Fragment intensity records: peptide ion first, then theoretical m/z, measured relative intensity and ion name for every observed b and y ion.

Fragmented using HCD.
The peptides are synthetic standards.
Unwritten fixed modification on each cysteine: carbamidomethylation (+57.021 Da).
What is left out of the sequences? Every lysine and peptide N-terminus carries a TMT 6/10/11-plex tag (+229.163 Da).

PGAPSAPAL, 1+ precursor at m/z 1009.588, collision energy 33
Mz 300.1918 Int 180 y3+
Mz 371.2289 Int 40 y4+
Mz 384.2444 Int 240 b2+
Mz 455.2816 Int 999 b3+
Mz 552.3343 Int 60 b4+
Mz 555.3137 Int 130 y6+
Mz 626.3508 Int 30 y7+
Mz 639.3663 Int 420 b5+
Mz 710.4034 Int 719 b6+
Mz 807.4562 Int 30 b7+
Mz 878.4933 Int 80 b8+

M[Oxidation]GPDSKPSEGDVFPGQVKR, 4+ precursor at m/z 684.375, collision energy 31
Mz 175.1190 Int 105 y1+
Mz 377.2056 Int 105 b1+
Mz 457.2927 Int 210 y6++
Mz 530.8269 Int 53 y7++
Mz 545.8020 Int 263 b6++
Mz 580.3611 Int 631 y8++
Mz 646.3068 Int 368 b4+
Mz 666.3853 Int 158 y10++
Mz 697.0651 Int 999 y15+++
Mz 702.3657 Int 53 b9++
Mz 767.7583 Int 105 y17+++
Mz 786.7654 Int 210 y18+++
Mz 788.3899 Int 368 b11++
Mz 822.9490 Int 315 y13++
Mz 837.9241 Int 105 b12++
Mz 854.1277 Int 105 b18+++
Mz 911.4583 Int 105 b13++
Mz 913.5781 Int 158 y6+

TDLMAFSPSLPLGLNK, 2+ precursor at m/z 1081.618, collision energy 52
Mz 331.2179 Int 100 b1+
Mz 376.2757 Int 60 y1+
Mz 446.2448 Int 999 b2+
Mz 490.3187 Int 40 y2+
Mz 559.3289 Int 280 b3+
Mz 660.4242 Int 20 y4+
Mz 690.3694 Int 160 b4+
Mz 761.4065 Int 80 b5+
Mz 908.4749 Int 10 b6+

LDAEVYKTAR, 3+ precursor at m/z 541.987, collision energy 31
Mz 175.1190 Int 430 y1+
Mz 246.1561 Int 40 y2+
Mz 343.2543 Int 90 b1+
Mz 347.2037 Int 30 y3+
Mz 352.7345 Int 30 y4++
Mz 434.2661 Int 50 y5++
Mz 458.2812 Int 500 b2+
Mz 483.8003 Int 609 y6++
Mz 529.3184 Int 90 b3+
Mz 548.3217 Int 30 y7++
Mz 583.8402 Int 999 y8++
Mz 639.3789 Int 340 b7++
Mz 641.3536 Int 250 y9++
Mz 658.3609 Int 519 b4+
Mz 689.9028 Int 270 b8++
Mz 725.4213 Int 599 b9++
Mz 757.4293 Int 160 b5+
Mz 867.5250 Int 40 y5+
Mz 920.4927 Int 20 b6+

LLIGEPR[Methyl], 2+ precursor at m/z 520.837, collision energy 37
Mz 189.1346 Int 170 y1+
Mz 286.1874 Int 999 y2+
Mz 343.2543 Int 220 b1+
Mz 456.3383 Int 200 b2+
Mz 472.2514 Int 40 y4+
Mz 569.4224 Int 80 b3+
Mz 585.3355 Int 20 y5+
Mz 626.4438 Int 110 b4+
Mz 698.4196 Int 40 y6+
Mz 755.4865 Int 170 b5+

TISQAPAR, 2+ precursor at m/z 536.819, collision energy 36
Mz 175.1190 Int 999 y1+
Mz 246.1561 Int 70 y2+
Mz 331.2179 Int 509 b1+
Mz 343.2088 Int 120 y3+
Mz 414.2459 Int 90 y4+
Mz 444.3019 Int 150 b2+
Mz 531.3340 Int 170 b3+
Mz 629.3365 Int 310 y6+
Mz 659.3926 Int 839 b4+
Mz 730.4297 Int 969 b5+
Mz 742.4206 Int 410 y7+
Mz 898.5195 Int 360 b7+

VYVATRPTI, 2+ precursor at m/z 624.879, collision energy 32
Mz 132.1019 Int 10 y1+
Mz 233.1496 Int 50 y2+
Mz 329.2386 Int 659 b1+
Mz 330.2024 Int 400 y3+
Mz 460.2818 Int 999 b6++
Mz 486.3035 Int 30 y4+
Mz 492.3019 Int 220 b2+
Mz 508.8082 Int 20 b7++
Mz 559.3320 Int 170 b8++
Mz 587.3511 Int 50 y5+
Mz 591.3704 Int 250 b3+
Mz 658.3882 Int 160 y6+
Mz 662.4075 Int 210 b4+
Mz 757.4567 Int 130 y7+
Mz 763.4551 Int 100 b5+
Mz 919.5563 Int 30 b6+
Mz 920.5200 Int 440 y8+

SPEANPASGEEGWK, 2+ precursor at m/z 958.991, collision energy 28
Mz 317.2022 Int 789 b1+
Mz 376.2757 Int 430 y1+
Mz 543.2976 Int 410 b3+
Mz 562.3550 Int 70 y2+
Mz 595.3062 Int 70 y9++
Mz 614.3347 Int 300 b4+
Mz 619.3765 Int 480 y3+
Mz 728.3776 Int 979 b5+
Mz 748.4191 Int 220 y4+
Mz 800.8939 Int 699 y13++
Mz 896.4675 Int 110 b7+
Mz 934.4832 Int 310 y6+
Mz 983.4995 Int 90 b8+
Mz 1021.5152 Int 250 y7+
Mz 1169.5636 Int 150 b10+
Mz 1189.6051 Int 999 y9+
Mz 1298.6062 Int 200 b11+
Mz 1303.6479 Int 210 y10+
Mz 1355.6277 Int 80 b12+
Mz 1374.6851 Int 240 y11+
Mz 1541.7069 Int 130 b13+
Mz 1600.7805 Int 380 y13+

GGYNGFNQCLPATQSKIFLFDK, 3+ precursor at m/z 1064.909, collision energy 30
Mz 287.1917 Int 42 b1+
Mz 344.2131 Int 42 b2+
Mz 376.2757 Int 999 y1+
Mz 491.3027 Int 135 y2+
Mz 507.2765 Int 94 b3+
Mz 621.3194 Int 104 b4+
Mz 638.3711 Int 177 y3+
Mz 678.3409 Int 94 b5+
Mz 728.4524 Int 114 y8++
Mz 751.4551 Int 135 y4+
Mz 792.4817 Int 114 y9++
Mz 825.4092 Int 146 b6+
Mz 843.0056 Int 62 y10++
Mz 898.5236 Int 229 y5+
Mz 927.0505 Int 541 y12++
Mz 939.4522 Int 166 b7+
Mz 983.5925 Int 94 y13++
Mz 1063.6078 Int 125 y14++
Mz 1067.5107 Int 94 b8+
Mz 1091.5594 Int 260 b16++
Mz 1127.6371 Int 52 y15++
Mz 1148.1014 Int 177 b17++
Mz 1184.6586 Int 73 y16++
Mz 1221.6356 Int 135 b18++
Mz 1227.5414 Int 146 b9+
Mz 1278.1777 Int 83 b19++
Mz 1286.7035 Int 83 y18++
Mz 1340.6255 Int 291 b10+
Mz 1343.7250 Int 83 y19++
Mz 1351.7119 Int 62 b20++
Mz 1409.2253 Int 229 b21++
Mz 1853.0938 Int 62 y12+

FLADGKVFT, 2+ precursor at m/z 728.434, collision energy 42
Mz 267.1339 Int 20 y2+
Mz 377.2386 Int 769 b1+
Mz 490.3227 Int 490 b2+
Mz 545.8367 Int 340 b6++
Mz 561.3598 Int 230 b3+
Mz 595.3709 Int 140 b7++
Mz 668.9051 Int 60 b8++
Mz 676.3867 Int 999 b4+
Mz 723.4603 Int 60 y4+
Mz 733.4082 Int 170 b5+
Mz 780.4817 Int 440 y5+
Mz 895.5087 Int 130 y6+
Mz 966.5458 Int 170 y7+
Mz 1079.6299 Int 140 y8+